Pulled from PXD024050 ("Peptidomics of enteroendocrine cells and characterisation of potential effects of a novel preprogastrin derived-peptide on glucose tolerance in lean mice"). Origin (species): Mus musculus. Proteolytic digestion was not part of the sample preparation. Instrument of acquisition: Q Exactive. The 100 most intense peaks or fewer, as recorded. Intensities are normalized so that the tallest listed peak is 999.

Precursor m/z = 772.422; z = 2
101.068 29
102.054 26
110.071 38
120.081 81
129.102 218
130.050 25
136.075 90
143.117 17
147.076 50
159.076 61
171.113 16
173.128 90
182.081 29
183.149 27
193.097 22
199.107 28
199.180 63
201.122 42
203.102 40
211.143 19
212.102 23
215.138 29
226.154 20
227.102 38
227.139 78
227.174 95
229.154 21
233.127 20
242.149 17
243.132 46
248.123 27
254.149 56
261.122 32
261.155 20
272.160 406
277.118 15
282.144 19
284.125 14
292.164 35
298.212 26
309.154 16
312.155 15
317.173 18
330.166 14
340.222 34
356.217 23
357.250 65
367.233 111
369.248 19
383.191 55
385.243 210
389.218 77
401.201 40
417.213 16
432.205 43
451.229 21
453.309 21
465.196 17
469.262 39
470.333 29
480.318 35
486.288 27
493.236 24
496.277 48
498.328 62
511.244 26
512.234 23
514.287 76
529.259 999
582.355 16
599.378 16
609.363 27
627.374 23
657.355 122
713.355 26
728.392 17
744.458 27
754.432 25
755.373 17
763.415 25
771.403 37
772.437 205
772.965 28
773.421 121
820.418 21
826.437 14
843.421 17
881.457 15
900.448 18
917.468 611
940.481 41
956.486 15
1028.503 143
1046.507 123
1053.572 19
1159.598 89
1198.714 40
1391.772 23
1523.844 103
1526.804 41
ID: SALLLEPYKPPSTQ (prob. 99%)
Molecular formula: C71H114N16O22 | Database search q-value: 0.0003 | Protein's organism: Mus musculus | Stretches of unproven order: S1-A2, P11-S12
Identified fragments: y5 at 529.259, y8 at 917.468, b3 at 272.160, b4 at 385.243, y9-H2O at 1028.503, y9 at 1046.507, y6 at 657.355, b4-H2O at 367.233, int. LL at 227.174, immonium Y at 136.075, y10 at 1159.598, int. PYK at 389.218, a4 at 357.250, int. LL-CO at 199.180, b5 at 498.328, b2 at 159.076, b3-H2O at 254.149, int. PPST at 383.191, y1 at 147.076, int. LE at 243.132, y4 at 432.205, int. EP at 227.102, int. YK at 292.164, b5-H2O at 480.318, int. PY at 261.122, int. LE-CO at 215.138, a5 at 470.333, int. EP-CO at 199.107, y2 at 248.123, b6-H2O at 609.363, y5-H2O at 511.244, int. ALL at 298.212, immonium E at 102.054, y1-NH3 at 130.050, precursor-H2O 2+ at 763.415, y5-NH3 at 512.234, b6 at 627.374, int. LLE at 356.217, y7 at 820.418, int. KP at 226.154, int. PY-CO at 233.127, int. PPS at 282.144, y8-NH3 at 900.448, a6 at 599.378